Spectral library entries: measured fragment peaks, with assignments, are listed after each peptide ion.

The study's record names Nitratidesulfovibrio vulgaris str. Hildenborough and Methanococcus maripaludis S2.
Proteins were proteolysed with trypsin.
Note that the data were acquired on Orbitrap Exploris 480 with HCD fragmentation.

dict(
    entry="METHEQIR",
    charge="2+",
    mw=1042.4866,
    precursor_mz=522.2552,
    ms2={102.056: (3.23, "Imm-E"), 104.053: (11.56, "Imm-M"), 110.072: (9.60, "Imm-H"), 129.103: 16.57, 130.051: 1.95, 147.113: 3.44, 148.061: 4.02, 172.116: 4.60, 175.120: (7.25, "y1"), 178.135: 3.48, 187.145: 5.00, 188.075: 2.12, 214.092: 1.76, 215.141: 2.87, 217.138: 62.91, 229.101: 1.60, 230.151: 1.76, 233.096: (6.31, "a2"), 235.120: 3.68, 239.115: 2.21, 241.083: 14.65, 243.135: 14.20, 245.133: 41.86, 246.136: 46.79, 251.151: 1.59, 259.093: 100.00, 261.092: (6.22, "b2"), 277.104: 30.19, 288.205: (2.35, "y2"), 291.220: 2.46, 296.136: 4.13, 319.216: 2.55, 341.687: (9.02, "y5^2"), 347.184: 1.79, 359.191: 1.87, 373.182: 3.34, 374.176: 10.66, 375.179: 36.76, 383.205: (2.39, "y6-H2O^2"), 390.188: 5.20, 391.191: 16.26, 392.211: (12.77, "y6^2"), 407.739: 1.67, 409.222: 5.68, 416.261: (3.94, "y3"), 447.730: (3.34, "y7-H2O^2"), 456.732: (3.43, "y7^2"), 476.300: 2.02, 494.311: 10.79, 504.220: 4.42, 504.302: 2.37, 505.292: 5.65, 513.246: (3.84, "precursor-H2O^2"), 545.307: (12.52, "y4"), 603.294: 2.37, 674.333: 3.94, 682.368: (9.01, "y5"), 717.373: 3.10, 783.414: (14.15, "y6"), 814.471: 7.23, 817.465: 6.46, 828.442: 6.66, 912.460: (4.98, "y7"), 916.544: 3.92}
)
P(correct): 99%

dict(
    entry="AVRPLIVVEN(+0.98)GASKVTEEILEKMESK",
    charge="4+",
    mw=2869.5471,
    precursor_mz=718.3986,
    ms2={102.055: (15.37, "Imm-E"), 120.081: 11.55, 129.103: (40.19, "y1-H2O"), 147.113: (7.24, "y1"), 169.134: 6.39, 187.144: 13.05, 215.140: 10.68, 216.135: (8.31, "y2-H2O"), 229.119: (7.75, "int. VE"), 234.146: (22.55, "y2"), 327.215: (6.24, "b3"), 375.255: (21.33, "b7^2"), 424.792: (10.25, "b8^2"), 432.730: (11.55, "y7^2"), 489.277: (9.96, "y8^2"), 494.229: (12.79, "y4"), 537.353: (21.99, "b5"), 593.645: (12.09, "y16^3"), 622.324: (12.60, "y5"), 631.987: (9.81, "y17^3"), 647.380: 7.58, 650.437: (77.75, "b6"), 669.328: 11.42, 675.340: 9.16, 680.728: 9.38, 708.028: (13.73, "y19^3"), 708.354: 11.99, 714.141: (9.90, "precursor-NH3^4"), 714.396: (11.36, "precursor-NH3^4 M+1"), 721.514: (8.31, "a7"), 749.506: (100.00, "b7"), 751.360: (19.64, "y6"), 782.421: (10.70, "y13^2"), 825.417: 6.56, 825.935: (12.46, "y14^2"), 829.491: 6.85, 848.576: (28.15, "b8"), 849.596: 14.26, 864.453: (27.90, "y7"), 879.811: (10.11, "b24^3"), 882.999: (7.80, "b17^2"), 889.973: (21.14, "y16^2"), 890.468: (31.25, "y16^2 M+1"), 913.526: 8.94, 917.432: 6.55, 938.982: 10.34, 947.489: (60.45, "y17^2"), 948.480: 21.80, 969.568: 6.50, 970.058: 9.76, 976.552: 10.96, 977.570: 15.37, 990.045: 6.89, 1002.994: (12.58, "y18-H2O^2"), 1003.500: (18.29, "y18-NH3^2"), 1004.024: 17.61, 1004.559: 13.45, 1012.003: (50.45, "y18^2"), 1046.573: 6.84, 1061.547: (29.14, "y19^2"), 1062.034: 29.23, 1092.633: (10.54, "b10"), 1106.582: (7.94, "y9"), 1336.677: (10.16, "y11")}
)
P(correct): 98%